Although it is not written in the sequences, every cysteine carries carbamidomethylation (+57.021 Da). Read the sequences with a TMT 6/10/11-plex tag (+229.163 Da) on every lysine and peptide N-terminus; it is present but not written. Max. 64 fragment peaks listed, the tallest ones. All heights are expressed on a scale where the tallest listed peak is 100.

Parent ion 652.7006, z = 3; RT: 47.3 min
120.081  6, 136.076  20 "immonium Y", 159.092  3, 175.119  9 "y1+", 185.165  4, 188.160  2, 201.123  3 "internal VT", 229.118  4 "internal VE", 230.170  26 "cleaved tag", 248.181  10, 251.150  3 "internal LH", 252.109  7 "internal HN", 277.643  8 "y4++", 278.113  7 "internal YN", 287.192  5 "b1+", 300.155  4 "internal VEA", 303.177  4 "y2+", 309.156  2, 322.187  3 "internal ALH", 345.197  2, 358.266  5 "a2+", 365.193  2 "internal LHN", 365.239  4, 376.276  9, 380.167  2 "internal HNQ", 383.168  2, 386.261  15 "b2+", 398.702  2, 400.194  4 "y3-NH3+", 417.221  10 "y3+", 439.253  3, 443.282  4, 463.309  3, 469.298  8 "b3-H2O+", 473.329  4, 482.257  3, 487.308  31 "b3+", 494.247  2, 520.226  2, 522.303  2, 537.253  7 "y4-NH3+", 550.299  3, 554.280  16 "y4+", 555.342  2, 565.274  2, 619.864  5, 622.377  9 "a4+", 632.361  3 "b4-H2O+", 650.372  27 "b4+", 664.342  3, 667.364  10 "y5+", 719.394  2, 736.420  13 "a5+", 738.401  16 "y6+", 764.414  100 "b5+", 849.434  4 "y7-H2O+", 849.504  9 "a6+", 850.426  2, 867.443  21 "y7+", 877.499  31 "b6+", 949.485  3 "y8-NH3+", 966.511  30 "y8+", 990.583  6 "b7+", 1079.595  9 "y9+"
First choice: GVTYNIIVEALHNQR
P(correct): 99%
Modifications: only the fixed ones
Molecular formula: C84[13C]4H143N24[15N]O25
Intensity explained: 85%
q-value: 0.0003
Source protein: Fibronectin (Fn1, P04937)
Protein positions: 2255-2269
Residues the ladder does not order: none

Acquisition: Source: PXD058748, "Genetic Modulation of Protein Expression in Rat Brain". The sample was obtained from Rattus norvegicus. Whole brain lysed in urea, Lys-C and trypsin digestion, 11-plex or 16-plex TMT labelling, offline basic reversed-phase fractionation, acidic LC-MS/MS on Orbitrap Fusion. Experimental condition: material: whole brain. The peptides result from digestion with trypsin. Spectra from Orbitrap Fusion, fragmentation method HCD.